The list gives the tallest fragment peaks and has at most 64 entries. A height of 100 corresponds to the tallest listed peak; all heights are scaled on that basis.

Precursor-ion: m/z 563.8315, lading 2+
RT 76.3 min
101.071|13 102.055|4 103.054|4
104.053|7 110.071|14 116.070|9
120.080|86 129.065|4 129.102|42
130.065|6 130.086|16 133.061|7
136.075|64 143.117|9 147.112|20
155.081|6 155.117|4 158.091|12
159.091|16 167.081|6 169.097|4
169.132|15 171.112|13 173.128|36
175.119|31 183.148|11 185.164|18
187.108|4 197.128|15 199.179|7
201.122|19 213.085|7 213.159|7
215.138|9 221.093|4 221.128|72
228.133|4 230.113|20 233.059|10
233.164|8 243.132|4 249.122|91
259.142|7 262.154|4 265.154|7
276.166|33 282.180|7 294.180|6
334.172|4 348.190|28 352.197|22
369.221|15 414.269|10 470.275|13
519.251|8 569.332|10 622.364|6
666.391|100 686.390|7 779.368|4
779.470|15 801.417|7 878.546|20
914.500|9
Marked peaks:
175.119  y1
369.221  y3
470.275  y4
569.332  y5
666.391  y6
779.470  y7
878.546  y8
249.122  b2
348.190  b3
158.091  y1-17
352.197  y3-17
276.166  y5-18^2+
221.128  a2
169.132  internal PV-28
173.128  internal VT-28
185.164  internal VL-28
197.128  internal PV
201.122  internal VT
213.159  internal VL
120.080  Imm-F
Rank 1: TFVLPVTPPR
Probability correct: 0.99
Modified residues: none
Monoisotopic mass: 1125.6546 Da
Matched intensity: 60%
From protein: Intercellular adhesion molecule 3 (ICAM3, P32942)
Location: 215-224
Species: Homo sapiens
Neutral mass: 1125.648 Da
Order taken from the database: T1-F2

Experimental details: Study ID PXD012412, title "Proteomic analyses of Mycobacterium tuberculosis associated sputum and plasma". Species in the dataset: Mycobacterium tuberculosis and Homo sapiens. Sample details: extract: FASP tryptic digest. Protease for the digest: trypsin. MS2 spectra: HCD, acquired on Q Exactive.